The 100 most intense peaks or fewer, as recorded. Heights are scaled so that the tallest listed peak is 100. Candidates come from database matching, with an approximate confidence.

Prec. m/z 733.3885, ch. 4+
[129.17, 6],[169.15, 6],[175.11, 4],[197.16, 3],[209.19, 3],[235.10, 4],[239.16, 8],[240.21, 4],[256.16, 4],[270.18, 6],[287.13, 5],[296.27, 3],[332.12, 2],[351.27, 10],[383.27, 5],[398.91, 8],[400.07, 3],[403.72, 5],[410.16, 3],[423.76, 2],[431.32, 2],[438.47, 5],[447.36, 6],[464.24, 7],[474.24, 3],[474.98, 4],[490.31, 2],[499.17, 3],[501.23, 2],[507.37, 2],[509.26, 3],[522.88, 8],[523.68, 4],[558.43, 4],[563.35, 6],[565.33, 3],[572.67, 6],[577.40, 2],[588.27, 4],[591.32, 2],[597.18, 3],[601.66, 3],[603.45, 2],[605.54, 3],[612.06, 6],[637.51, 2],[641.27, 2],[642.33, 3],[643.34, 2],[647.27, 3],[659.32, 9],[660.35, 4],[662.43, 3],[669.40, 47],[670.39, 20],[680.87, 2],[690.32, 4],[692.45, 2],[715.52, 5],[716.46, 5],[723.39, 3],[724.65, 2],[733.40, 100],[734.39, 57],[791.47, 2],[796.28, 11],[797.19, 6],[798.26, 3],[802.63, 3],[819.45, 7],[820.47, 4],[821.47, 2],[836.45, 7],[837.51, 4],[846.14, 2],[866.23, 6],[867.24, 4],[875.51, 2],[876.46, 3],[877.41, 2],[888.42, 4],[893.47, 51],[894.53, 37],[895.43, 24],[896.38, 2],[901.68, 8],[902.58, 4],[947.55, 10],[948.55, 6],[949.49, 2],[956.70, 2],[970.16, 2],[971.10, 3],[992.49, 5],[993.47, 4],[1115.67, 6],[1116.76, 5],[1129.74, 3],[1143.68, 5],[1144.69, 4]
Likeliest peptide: VRPHTVEKPVPSSSGGDAHVPHGSQVIR [0.99]
Calculated mass: 2929.5271 Da
Matched intensity: 30%
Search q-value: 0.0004
Source protein: Presequence protease, mitochondrial (PITRM1, Q5JRX3)
Assignments:
- 175.11: y1
- 239.16: b2-NH3
- 256.16: b2
- 270.18: y2-H2O
- 398.91: y7++
- 410.16: b7++
- 447.36: y8++
- 474.24: b8++
- 490.31: b4
- 522.88: b9++
- 565.33: y10++
- 591.32: b5
- 642.33: y6-NH3
- 659.32: y6
- 660.35: y6 isotope
- 690.32: b6
- 715.52: y14++
- 791.47: a7
- 796.28: y7
- 797.19: y7 isotope
- 819.45: b7
- 820.47: b7 isotope
- 866.23: b17++
- 875.51: y8-H2O
- 876.46: y8-NH3
- 893.47: y8
- 901.68: b18++
- 947.55: b8
- 948.55: b8 isotope
- 970.16: b19++
- 1115.67: a10
- 1129.74: y10
- 1143.68: b10
- 1144.69: b10 isotope

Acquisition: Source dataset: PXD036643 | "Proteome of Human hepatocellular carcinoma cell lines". Species: Homo sapiens. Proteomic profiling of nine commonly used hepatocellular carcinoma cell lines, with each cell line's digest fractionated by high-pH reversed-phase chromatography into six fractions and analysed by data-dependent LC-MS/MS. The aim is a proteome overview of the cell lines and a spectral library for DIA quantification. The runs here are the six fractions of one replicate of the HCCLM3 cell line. Conditions of this sample: run type: fraction series; strain: HCCLM3; material: cultured cells; health: hepatocellular carcinoma; medium: DMEM with 10% fetal bovine serum; extract: whole-cell lysate tryptic peptides, high-pH reversed-phase fractionated; fraction: 4. Digestion enzyme: trypsin. The measurements used Q Exactive HF as the mass spectrometer and HCD for fragmentation. Expect fragment mass errors of up to 0.5 m/z.